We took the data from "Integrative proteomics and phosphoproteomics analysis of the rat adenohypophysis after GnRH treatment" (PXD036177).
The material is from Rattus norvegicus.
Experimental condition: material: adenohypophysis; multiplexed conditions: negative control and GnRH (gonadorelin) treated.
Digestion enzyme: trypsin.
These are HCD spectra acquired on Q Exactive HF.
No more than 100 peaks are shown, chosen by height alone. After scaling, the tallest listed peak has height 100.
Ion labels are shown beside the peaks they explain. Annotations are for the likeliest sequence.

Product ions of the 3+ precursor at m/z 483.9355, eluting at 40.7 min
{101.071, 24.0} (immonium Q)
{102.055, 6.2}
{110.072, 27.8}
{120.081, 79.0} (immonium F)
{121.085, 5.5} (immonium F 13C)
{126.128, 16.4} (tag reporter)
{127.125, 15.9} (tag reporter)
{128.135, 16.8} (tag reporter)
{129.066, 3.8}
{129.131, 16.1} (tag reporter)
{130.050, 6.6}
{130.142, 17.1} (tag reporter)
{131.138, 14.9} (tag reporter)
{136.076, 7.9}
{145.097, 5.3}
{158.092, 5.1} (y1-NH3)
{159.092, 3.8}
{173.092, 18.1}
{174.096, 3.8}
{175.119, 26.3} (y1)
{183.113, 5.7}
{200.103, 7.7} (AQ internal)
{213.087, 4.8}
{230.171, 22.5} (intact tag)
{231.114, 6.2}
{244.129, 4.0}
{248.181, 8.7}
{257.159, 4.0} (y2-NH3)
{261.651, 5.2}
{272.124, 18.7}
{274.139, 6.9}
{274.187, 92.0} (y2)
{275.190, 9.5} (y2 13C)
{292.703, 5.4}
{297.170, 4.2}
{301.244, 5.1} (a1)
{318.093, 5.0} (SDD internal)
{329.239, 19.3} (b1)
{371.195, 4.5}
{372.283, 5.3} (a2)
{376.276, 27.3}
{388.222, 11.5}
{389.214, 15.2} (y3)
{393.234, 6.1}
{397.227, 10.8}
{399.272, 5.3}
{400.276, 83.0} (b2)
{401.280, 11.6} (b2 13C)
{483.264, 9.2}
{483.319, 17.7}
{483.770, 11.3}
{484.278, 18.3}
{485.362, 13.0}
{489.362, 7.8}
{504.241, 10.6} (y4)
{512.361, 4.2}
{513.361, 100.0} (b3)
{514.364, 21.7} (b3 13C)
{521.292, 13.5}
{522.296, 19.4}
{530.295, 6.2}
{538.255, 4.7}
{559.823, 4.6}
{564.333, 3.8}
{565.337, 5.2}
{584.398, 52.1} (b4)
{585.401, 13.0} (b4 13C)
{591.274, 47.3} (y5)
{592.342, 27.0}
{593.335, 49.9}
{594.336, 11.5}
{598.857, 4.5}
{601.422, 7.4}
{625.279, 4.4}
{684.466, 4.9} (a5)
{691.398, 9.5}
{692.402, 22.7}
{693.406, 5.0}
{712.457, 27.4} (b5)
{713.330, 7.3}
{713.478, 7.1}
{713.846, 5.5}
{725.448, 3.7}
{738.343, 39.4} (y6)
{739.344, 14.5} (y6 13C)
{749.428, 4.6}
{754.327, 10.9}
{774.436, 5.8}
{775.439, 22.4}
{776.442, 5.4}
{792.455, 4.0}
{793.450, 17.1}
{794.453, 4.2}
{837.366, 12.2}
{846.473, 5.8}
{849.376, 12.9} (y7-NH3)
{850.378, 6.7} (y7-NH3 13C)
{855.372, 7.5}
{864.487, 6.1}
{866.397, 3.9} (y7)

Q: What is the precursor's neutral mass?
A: That works out to 1448.785 Da: (m/z − 1.00728) × 3.

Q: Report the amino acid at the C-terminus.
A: R, arginine.

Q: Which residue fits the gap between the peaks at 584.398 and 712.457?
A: The interval measures 128.059 and matches glutamine (Q), residue mass 128.059.

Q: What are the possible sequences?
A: {"(tmt)-VAIAQFSDDVR": "very strong"}

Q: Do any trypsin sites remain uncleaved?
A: Missed sites: 0.

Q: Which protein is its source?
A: Collagen alpha-3(VI) chain (Col6a3, A0A8I6AHL9), residues 875 to 885; it is shared, with other genes numbering 1.

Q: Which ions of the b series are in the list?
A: b1, b2, b3, b4 and b5.